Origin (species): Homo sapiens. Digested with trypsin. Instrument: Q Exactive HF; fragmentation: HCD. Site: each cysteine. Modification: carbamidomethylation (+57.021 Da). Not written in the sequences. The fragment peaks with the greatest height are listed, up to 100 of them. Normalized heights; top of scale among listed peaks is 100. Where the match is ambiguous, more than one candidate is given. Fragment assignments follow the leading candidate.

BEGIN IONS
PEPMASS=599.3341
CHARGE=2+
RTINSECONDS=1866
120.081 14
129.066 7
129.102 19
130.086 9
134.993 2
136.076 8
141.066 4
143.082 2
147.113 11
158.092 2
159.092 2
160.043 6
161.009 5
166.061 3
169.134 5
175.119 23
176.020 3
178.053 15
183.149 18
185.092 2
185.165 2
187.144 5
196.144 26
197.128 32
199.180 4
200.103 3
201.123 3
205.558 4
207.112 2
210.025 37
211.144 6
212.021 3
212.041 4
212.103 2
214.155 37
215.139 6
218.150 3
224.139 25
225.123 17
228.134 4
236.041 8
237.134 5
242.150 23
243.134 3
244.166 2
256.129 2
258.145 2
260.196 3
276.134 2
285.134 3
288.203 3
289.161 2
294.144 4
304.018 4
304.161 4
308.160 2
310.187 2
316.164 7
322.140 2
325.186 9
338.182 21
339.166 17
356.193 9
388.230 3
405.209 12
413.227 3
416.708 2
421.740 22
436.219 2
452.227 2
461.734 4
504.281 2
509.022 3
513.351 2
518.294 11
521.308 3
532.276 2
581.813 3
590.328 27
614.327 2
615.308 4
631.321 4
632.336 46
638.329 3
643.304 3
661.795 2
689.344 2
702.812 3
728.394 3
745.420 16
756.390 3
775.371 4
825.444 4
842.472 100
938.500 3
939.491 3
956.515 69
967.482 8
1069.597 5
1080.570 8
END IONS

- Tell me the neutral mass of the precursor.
  1196.654 Da. Working: subtract the proton mass 1.00728 from the m/z, then multiply by 2.

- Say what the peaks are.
  175.119 y(1) +R, 304.161 y(2) +E, 405.209 y(3) +T, 518.294 y(4) +L, 632.336 y(5) +N, 745.420 y(6) +I, 842.472 y(7) +P, 421.740 y(7)^2, 956.515 y(8) +N, 1069.597 y(9) +L, 242.150 b(2) +QL, 356.193 b(3) +N, 158.092 y(1)-NH3, 614.327 y(5)-H2O, 615.308 y(5)-NH3, 308.160 y(5)-NH3^2, 728.394 y(6)-NH3, 825.444 y(7)-NH3, 413.227 y(7)-NH3^2, 938.500 y(8)-H2O, 939.491 y(8)-NH3, 224.139 b(2)-H2O, 225.123 b(2)-NH3, 338.182 b(3)-H2O, 339.166 b(3)-NH3, 436.219 b(4)-NH3, 214.155 a(2), 590.328 precursor-H2O^2, 183.149 internal PI-CO, 187.144 internal LT-CO, 197.128 internal LT-H2O, 211.144 internal PI, 212.103 internal NP, 215.139 internal LT, 228.134 internal LN, 325.186 internal LNP

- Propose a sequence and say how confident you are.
  1) QLNPINLTER (prob. 99%)

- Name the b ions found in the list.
  b2 and b3.

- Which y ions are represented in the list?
  y1, y2, y3, y4, y5, y6, y7, y8 and y9.

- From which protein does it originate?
  RNA 3'-terminal phosphate cyclase (RTCA, O00442), residues 177 to 186.